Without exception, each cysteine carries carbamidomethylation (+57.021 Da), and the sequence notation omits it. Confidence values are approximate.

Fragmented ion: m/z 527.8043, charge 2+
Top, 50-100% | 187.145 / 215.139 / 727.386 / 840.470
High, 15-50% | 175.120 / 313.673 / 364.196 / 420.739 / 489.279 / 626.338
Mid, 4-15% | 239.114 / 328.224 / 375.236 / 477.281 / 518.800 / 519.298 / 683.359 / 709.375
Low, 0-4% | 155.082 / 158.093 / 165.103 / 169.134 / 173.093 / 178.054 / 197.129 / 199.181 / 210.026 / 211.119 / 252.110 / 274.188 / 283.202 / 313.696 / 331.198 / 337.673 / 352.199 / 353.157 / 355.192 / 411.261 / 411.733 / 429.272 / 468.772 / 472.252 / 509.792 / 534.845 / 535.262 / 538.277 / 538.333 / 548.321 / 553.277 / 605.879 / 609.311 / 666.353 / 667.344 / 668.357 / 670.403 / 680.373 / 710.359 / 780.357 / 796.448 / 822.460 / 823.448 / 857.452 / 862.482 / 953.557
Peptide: TLITHNTVR
Confidence: confident
Modified residues: none
Chemical formula: C45H79N15O14
Theoretical neutral mass: 1053.5931 Da
Mass error: +0.9 ppm
Share of listed intensity explained: 93%
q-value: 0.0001
From protein: NADH-cytochrome b5 reductase (CHLRE_03g145547v5, A0A2K3DVA5)
Location: 61-69
Peak assignments: y1-NH3 (158.093); y1 (175.120); a2 (187.145); b2-H2O (197.129); int. TH-CO (211.119); b2 (215.139); int. TH (239.114); int. HN (252.110); y2 (274.188); y5++ (313.673); b3 (328.224); int. ITH (352.199); int. THN (353.157); y6-H2O++ (355.192); y6++ (364.196); y3 (375.236); b4-H2O (411.261); y7-H2O++ (411.733); y7++ (420.739); b4 (429.272); y8-NH3++ (468.772); y4-NH3 (472.252); y8++ (477.281); y4 (489.279); parent-H2O++ (518.800); parent-H2O++ isotope (519.298); b5-H2O (548.321); y5-NH3 (609.311); y5 (626.338); b6 (680.373); y6-H2O (709.375); y6-NH3 (710.359); y6 (727.386); y7-H2O (822.460); y7-NH3 (823.448); y7 (840.470); b8-H2O (862.482); y8 (953.557)

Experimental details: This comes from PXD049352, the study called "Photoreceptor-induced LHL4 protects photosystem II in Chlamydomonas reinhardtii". The biological material was derived from Chlamydomonas reinhardtii. The sample was digested using trypsin. The instrument was Orbitrap Exploris 480.